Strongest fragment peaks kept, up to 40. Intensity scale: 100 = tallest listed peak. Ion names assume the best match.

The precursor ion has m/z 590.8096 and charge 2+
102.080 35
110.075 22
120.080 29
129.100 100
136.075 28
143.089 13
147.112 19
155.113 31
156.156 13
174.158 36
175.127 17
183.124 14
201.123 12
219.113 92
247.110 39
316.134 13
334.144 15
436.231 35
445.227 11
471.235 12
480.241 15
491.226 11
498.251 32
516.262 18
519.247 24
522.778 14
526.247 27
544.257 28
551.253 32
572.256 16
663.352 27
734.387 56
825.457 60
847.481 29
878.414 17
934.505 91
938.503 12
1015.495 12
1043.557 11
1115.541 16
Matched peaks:
- 436.231: y4
- 663.352: y6 +IN
- 734.387: y7 +A
- 847.481: y8 +I
- 934.505: y9 +S
- 247.110: b2 +M[+15.9949]V
- 334.144: b3 +S
- 316.134: b3-H2O
- 219.113: a2
- 120.080: F immonium
Rank 1: M[+15.9949]VSIAINGFGR
Match confidence: near certain, 99%
Other candidates: none in contention
PTMs: oxidation on M1
Chemical formula: C51H85N15O15S
Monoisotopic mass: 1179.6070 Da
Explained intensity: 38%
Neutral mass: 1179.605 Da
Order taken from the database: M1-V2, I6-N7, G8-R11

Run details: The proteins underwent trypsin digestion.